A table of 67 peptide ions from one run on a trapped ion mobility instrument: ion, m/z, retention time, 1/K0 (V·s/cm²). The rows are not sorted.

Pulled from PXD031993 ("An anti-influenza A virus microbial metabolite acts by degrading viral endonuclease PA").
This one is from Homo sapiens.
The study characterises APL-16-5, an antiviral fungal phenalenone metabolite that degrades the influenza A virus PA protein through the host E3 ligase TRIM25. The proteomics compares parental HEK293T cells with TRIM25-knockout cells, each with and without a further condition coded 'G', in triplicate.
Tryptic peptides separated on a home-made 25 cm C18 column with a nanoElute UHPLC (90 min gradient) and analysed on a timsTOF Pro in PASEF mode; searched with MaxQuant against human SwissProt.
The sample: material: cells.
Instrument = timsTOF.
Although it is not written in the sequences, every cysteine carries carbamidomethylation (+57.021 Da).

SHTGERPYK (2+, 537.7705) RT 1.5 min; 1/K0 = 0.837
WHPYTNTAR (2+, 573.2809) RT 11.4 min; 1/K0 = 0.910
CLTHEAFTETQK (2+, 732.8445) RT 15.2 min; 1/K0 = 1.017
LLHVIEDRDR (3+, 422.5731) RT 16.2 min; 1/K0 = 0.766
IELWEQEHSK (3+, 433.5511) RT 27.0 min; 1/K0 = 0.760
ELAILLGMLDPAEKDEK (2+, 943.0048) RT 79.9 min; 1/K0 = 1.275
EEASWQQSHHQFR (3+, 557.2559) RT 10.7 min; 1/K0 = 0.833
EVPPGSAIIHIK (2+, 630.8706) RT 36.7 min; 1/K0 = 0.983
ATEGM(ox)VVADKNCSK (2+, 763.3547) RT 7.2 min; 1/K0 = 1.084
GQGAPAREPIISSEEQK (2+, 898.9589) RT 16.1 min; 1/K0 = 1.114
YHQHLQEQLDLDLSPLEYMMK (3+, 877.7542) RT 75.2 min; 1/K0 = 1.009
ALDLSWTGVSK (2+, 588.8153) RT 54.9 min; 1/K0 = 0.892
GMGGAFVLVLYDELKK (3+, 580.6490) RT 80.5 min; 1/K0 = 0.923
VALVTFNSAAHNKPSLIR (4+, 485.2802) RT 39.8 min; 1/K0 = 0.842
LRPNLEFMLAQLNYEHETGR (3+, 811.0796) RT 66.0 min; 1/K0 = 1.062
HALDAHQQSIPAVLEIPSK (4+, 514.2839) RT 45.9 min; 1/K0 = 0.898
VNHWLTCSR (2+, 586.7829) RT 16.8 min; 1/K0 = 0.910
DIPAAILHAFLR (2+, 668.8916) RT 83.1 min; 1/K0 = 1.030
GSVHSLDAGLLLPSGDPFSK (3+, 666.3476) RT 66.2 min; 1/K0 = 0.857
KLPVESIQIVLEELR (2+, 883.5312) RT 81.9 min; 1/K0 = 1.132
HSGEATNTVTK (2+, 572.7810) RT 4.9 min; 1/K0 = 0.882
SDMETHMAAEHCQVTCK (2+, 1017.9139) RT 11.3 min; 1/K0 = 1.178
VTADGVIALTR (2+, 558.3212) RT 42.7 min; 1/K0 = 0.894
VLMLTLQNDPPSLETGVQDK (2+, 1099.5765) RT 65.8 min; 1/K0 = 1.259
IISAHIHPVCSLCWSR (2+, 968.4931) RT 41.2 min; 1/K0 = 1.197
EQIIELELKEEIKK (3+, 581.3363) RT 43.5 min; 1/K0 = 0.845
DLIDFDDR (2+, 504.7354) RT 48.7 min; 1/K0 = 0.855
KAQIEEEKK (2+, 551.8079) RT 0.5 min; 1/K0 = 0.888
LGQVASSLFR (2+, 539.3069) RT 44.4 min; 1/K0 = 0.872
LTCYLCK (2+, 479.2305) RT 20.8 min; 1/K0 = 0.829
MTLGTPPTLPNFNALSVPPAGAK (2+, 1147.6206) RT 78.1 min; 1/K0 = 1.278
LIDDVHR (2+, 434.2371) RT 10.3 min; 1/K0 = 0.803
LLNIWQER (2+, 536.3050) RT 51.5 min; 1/K0 = 0.902
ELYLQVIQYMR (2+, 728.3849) RT 75.7 min; 1/K0 = 0.989
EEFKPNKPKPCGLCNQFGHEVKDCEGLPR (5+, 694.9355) RT 27.5 min; 1/K0 = 0.936
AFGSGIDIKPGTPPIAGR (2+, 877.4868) RT 46.0 min; 1/K0 = 1.172
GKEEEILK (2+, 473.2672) RT 10.3 min; 1/K0 = 0.836
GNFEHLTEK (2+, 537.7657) RT 12.5 min; 1/K0 = 0.875
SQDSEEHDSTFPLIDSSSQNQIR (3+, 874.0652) RT 44.7 min; 1/K0 = 0.962
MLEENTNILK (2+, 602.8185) RT 35.0 min; 1/K0 = 0.942
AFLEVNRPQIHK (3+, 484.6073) RT 25.7 min; 1/K0 = 0.763
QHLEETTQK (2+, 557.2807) RT 6.8 min; 1/K0 = 0.871
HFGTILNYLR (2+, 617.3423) RT 55.2 min; 1/K0 = 0.952
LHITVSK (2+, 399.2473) RT 13.3 min; 1/K0 = 0.781
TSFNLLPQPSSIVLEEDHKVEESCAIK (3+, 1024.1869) RT 64.5 min; 1/K0 = 1.068
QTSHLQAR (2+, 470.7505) RT 4.9 min; 1/K0 = 0.821
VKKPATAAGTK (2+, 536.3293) RT 1.1 min; 1/K0 = 0.864
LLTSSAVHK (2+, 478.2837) RT 9.8 min; 1/K0 = 0.850
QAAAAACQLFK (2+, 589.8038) RT 32.7 min; 1/K0 = 0.905
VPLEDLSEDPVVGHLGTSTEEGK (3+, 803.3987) RT 53.6 min; 1/K0 = 0.961
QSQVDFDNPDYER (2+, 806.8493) RT 27.9 min; 1/K0 = 1.045
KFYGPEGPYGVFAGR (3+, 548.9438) RT 46.9 min; 1/K0 = 0.837
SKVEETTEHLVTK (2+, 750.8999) RT 12.5 min; 1/K0 = 1.046
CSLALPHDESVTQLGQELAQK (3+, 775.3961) RT 57.2 min; 1/K0 = 1.029
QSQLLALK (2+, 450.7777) RT 33.6 min; 1/K0 = 0.835
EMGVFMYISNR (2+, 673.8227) RT 63.4 min; 1/K0 = 0.973
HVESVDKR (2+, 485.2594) RT 0.5 min; 1/K0 = 0.844
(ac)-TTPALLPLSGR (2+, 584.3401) RT 67.7 min; 1/K0 = 0.923
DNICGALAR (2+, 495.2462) RT 23.1 min; 1/K0 = 0.844
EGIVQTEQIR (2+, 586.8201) RT 24.0 min; 1/K0 = 0.904
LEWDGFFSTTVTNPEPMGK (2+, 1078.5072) RT 77.6 min; 1/K0 = 1.231
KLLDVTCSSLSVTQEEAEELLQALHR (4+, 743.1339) RT 82.7 min; 1/K0 = 0.994
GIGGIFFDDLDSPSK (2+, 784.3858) RT 72.4 min; 1/K0 = 1.039
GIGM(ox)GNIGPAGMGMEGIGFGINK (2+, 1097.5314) RT 69.6 min; 1/K0 = 1.241
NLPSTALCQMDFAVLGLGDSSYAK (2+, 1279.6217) RT 83.6 min; 1/K0 = 1.331
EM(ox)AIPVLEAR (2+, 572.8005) RT 42.0 min; 1/K0 = 0.906
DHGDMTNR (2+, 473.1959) RT 2.8 min; 1/K0 = 0.807